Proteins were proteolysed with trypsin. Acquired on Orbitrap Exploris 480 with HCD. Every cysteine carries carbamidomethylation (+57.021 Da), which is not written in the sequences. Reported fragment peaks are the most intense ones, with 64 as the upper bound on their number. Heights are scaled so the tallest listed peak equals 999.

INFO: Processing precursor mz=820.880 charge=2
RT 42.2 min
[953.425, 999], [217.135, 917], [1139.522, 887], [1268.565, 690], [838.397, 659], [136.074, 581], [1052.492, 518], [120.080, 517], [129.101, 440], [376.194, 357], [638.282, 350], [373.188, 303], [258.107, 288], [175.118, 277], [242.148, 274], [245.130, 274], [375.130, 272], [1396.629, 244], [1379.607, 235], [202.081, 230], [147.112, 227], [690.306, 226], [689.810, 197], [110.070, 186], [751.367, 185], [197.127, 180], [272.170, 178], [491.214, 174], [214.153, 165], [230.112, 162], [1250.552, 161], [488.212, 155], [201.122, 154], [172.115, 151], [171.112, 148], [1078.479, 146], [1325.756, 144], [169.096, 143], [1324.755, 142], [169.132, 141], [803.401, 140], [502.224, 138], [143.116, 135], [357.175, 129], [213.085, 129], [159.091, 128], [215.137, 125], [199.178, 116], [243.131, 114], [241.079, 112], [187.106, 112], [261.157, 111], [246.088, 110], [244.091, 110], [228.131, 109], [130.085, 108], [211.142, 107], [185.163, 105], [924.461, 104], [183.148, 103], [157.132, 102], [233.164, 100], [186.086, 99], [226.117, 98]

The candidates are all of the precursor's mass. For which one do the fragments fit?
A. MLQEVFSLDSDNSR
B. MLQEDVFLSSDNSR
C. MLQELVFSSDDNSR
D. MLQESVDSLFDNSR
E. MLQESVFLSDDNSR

D; MLQESVDSLFDNSR.

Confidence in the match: 0.99
Fragment matches: 953.425: y8; 217.135: a2; 1139.522: y10; 1268.565: y11; 838.397: y7; 1052.492: y9; 120.080: immonium F; 376.194: y3; 638.282: y5; 373.188: b3; 258.107: int QE; 175.118: y1; 242.148: int LQ; 245.130: b2; 1396.629: y12; 1379.607: b12; 202.081: int NS; 690.306: y12-NH3 2+; 689.810: y12-H2O 2+; 751.367: y6; 491.214: y4; 214.153: int LQ-CO; 230.112: int QE-CO; 1250.552: y11-H2O; 201.122: int SL; 169.096: int SV-H2O; 502.224: b4; 187.106: int SV; 261.157: int LF; 233.164: int LF-CO